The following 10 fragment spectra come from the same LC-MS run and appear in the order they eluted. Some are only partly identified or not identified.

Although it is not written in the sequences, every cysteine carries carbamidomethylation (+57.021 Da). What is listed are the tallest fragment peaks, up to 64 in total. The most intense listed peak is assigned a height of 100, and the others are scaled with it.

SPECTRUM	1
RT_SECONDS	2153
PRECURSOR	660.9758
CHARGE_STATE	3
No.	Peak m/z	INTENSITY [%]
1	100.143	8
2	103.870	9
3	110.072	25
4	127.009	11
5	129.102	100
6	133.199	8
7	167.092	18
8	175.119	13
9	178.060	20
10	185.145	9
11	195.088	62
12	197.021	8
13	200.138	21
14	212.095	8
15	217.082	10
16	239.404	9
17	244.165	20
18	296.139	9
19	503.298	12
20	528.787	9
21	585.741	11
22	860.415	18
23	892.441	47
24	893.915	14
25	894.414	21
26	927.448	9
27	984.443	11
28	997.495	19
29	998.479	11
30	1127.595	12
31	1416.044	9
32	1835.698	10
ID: no reliable match

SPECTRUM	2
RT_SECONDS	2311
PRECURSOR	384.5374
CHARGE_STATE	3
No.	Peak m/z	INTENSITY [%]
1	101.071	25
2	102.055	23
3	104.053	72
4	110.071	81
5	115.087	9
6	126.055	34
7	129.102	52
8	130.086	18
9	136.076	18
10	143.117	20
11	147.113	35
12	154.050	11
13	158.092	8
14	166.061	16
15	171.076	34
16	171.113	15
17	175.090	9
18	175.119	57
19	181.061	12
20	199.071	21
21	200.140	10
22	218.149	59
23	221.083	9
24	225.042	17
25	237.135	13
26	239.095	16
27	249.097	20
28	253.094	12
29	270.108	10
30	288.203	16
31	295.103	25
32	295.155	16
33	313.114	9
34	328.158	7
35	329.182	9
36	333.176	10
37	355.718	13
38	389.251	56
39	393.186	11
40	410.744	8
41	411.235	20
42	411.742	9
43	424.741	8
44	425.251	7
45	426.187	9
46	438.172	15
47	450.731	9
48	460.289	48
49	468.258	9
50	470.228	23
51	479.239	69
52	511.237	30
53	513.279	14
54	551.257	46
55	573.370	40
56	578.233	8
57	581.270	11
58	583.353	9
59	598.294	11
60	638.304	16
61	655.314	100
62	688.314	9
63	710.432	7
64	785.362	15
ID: none found

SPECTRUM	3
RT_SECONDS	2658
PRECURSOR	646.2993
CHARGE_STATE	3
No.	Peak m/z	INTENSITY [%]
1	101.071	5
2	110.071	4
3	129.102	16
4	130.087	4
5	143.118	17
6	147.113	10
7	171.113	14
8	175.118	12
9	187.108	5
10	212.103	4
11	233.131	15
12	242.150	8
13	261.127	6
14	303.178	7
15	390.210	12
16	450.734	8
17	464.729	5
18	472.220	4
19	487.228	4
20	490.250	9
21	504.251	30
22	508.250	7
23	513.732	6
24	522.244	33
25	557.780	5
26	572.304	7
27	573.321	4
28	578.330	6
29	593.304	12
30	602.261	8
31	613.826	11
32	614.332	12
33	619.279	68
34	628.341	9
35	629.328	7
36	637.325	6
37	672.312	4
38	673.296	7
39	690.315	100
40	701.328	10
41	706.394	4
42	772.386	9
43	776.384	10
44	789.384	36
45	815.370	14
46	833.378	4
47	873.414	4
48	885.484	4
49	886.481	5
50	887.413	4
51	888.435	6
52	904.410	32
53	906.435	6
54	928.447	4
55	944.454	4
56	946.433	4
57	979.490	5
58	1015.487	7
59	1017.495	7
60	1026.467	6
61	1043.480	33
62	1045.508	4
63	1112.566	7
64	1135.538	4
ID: unknown

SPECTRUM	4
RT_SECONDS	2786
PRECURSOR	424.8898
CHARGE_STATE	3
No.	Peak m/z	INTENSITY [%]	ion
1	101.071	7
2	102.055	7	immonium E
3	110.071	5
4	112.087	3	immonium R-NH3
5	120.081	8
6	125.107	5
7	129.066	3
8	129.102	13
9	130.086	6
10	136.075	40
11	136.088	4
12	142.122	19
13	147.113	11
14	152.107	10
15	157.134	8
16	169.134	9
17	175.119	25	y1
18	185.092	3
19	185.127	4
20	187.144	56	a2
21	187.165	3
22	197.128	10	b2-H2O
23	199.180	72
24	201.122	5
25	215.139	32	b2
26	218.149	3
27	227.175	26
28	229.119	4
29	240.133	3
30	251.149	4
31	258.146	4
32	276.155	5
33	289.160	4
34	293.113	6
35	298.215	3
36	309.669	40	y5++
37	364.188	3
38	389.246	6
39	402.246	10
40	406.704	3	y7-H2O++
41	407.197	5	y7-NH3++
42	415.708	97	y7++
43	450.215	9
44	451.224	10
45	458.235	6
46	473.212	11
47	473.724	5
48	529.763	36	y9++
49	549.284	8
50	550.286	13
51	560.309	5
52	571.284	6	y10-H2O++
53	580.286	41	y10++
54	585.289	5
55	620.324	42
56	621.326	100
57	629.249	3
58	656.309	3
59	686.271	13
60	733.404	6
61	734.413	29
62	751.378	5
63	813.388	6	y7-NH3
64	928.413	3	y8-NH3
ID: LTIDPDSRAER (confidence 90%)
Likely interfering peptide: LLAVSSEK (2+), giving y1 (147.113), b2 (227.175), y2 (276.155), y4 (450.215), y5 (549.284), y6 (620.324), y7 (733.404)

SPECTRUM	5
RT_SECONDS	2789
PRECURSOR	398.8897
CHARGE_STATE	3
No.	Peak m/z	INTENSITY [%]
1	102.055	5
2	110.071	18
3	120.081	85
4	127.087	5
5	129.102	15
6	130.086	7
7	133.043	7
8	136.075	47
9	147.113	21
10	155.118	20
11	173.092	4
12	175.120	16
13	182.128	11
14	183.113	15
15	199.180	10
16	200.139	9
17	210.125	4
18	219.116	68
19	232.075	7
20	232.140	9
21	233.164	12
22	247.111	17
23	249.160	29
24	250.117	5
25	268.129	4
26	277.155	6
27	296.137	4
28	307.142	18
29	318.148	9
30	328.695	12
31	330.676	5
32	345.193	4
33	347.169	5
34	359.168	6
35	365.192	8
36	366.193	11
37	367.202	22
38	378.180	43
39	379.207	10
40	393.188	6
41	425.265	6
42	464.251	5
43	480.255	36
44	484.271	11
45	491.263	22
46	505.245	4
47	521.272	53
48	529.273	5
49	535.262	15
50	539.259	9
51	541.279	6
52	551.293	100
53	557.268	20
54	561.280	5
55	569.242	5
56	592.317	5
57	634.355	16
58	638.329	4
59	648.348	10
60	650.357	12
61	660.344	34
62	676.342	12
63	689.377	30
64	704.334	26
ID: not identified
Some peaks fit a peptide that may have been co-isolated: SDRPTFIACK (3+), giving y1 (147.113), y2 (307.142), b3 (359.168), y3 (378.180), y4 (491.263), b5 (557.268), y5 (638.329), b6 (704.334)

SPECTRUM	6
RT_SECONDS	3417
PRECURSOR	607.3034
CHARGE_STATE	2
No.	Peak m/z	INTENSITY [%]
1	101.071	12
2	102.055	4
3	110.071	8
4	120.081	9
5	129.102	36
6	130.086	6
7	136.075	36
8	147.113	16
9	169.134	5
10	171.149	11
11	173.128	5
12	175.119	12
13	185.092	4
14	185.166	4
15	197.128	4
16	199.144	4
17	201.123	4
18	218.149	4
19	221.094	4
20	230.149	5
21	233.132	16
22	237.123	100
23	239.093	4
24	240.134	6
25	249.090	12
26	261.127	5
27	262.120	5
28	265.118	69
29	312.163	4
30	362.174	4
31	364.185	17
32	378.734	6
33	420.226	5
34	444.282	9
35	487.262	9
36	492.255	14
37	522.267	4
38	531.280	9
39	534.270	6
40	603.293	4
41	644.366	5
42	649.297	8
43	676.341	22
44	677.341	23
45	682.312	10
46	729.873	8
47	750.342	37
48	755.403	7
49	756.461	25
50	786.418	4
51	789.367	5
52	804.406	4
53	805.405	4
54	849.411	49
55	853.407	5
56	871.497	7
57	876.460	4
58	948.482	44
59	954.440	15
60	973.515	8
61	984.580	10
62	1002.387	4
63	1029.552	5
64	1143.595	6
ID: no confident match
Some peaks fit a peptide that may have been co-isolated: TYVVTDNCIK (2+), giving y1 (147.113), b2 (265.118), b3 (364.185), y3 (420.226), y4 (534.270), y5 (649.297), y6 (750.342), y7 (849.411), y8 (948.482)

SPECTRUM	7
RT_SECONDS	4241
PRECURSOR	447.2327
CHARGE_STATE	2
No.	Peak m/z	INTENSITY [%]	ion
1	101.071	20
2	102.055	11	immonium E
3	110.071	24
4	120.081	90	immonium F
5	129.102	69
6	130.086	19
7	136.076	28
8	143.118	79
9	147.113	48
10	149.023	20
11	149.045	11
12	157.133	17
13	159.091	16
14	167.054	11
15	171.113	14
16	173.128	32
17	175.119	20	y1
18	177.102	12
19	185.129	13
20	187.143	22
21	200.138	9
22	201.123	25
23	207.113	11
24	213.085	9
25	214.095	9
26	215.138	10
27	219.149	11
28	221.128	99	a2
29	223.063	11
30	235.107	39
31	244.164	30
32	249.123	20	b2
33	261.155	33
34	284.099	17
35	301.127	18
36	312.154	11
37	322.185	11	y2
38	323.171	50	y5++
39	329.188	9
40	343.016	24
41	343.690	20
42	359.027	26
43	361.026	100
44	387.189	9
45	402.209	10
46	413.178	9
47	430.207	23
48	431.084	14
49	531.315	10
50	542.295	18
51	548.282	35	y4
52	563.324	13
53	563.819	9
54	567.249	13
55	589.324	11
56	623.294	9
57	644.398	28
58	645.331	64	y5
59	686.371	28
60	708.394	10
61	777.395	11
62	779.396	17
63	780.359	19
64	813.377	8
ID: TFPPEFR (confidence 50%)

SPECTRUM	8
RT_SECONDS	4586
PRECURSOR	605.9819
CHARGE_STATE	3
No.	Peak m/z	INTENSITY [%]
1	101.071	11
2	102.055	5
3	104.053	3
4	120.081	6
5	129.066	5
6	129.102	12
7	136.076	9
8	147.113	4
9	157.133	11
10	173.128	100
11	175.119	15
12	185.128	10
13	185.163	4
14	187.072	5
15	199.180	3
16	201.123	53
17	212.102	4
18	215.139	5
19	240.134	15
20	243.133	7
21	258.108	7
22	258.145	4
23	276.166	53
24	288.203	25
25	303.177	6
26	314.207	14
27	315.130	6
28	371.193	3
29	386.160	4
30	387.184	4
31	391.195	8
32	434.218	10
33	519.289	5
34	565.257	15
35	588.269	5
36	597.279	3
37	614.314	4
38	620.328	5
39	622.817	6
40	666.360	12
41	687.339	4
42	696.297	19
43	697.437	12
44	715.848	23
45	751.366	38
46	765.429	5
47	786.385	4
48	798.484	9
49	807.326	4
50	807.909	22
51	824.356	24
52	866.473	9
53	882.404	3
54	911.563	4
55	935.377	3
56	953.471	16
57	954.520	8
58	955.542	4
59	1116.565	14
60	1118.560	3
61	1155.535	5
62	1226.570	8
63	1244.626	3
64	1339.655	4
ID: no confident match
Some peaks fit a peptide that may have been co-isolated: SIIAGEQYSTVFKDTR (3+), giving y1 (175.119), b2 (201.123), y2 (276.166), b3 (314.207), y3 (391.195), y4 (519.289), y5 (666.360), y6 (765.429), y7 (866.473), y9 (1116.565), y10 (1244.626)

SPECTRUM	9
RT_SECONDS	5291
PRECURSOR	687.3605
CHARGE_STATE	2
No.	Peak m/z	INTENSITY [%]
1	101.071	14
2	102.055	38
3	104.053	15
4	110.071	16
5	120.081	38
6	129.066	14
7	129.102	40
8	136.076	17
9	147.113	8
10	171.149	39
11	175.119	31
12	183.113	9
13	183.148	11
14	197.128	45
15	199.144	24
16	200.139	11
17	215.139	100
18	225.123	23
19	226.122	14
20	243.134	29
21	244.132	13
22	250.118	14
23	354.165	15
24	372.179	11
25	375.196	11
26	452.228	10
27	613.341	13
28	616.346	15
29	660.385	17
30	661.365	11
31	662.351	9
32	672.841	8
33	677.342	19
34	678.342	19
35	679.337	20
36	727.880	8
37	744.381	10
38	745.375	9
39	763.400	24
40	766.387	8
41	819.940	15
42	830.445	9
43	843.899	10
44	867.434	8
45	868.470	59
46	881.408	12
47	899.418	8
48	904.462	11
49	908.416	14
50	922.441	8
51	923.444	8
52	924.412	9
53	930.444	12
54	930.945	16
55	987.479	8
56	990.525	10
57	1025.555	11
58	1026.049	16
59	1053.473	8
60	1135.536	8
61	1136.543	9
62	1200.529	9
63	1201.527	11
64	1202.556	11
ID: no peptide assigned

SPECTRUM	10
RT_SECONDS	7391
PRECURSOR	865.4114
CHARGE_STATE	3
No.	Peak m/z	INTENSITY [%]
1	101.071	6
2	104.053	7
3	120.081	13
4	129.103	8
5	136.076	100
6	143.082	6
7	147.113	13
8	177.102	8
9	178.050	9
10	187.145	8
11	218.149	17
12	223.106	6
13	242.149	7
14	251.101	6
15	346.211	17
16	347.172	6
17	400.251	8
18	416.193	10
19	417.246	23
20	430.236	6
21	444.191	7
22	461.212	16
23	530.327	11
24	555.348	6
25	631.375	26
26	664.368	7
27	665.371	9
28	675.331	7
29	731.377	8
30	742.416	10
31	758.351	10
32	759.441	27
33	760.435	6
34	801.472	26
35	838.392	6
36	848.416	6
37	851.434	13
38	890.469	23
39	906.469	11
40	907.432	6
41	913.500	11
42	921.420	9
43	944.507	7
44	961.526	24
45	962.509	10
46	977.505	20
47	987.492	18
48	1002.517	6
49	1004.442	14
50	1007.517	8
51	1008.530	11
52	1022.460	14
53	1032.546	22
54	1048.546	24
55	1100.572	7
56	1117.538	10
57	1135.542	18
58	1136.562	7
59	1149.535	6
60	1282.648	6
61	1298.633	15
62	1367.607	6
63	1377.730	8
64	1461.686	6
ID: unidentified

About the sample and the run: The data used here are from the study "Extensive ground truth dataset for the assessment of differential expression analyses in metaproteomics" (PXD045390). The digest was prepared with trypsin. Instrument: Orbitrap Exploris 480; fragmentation: HCD.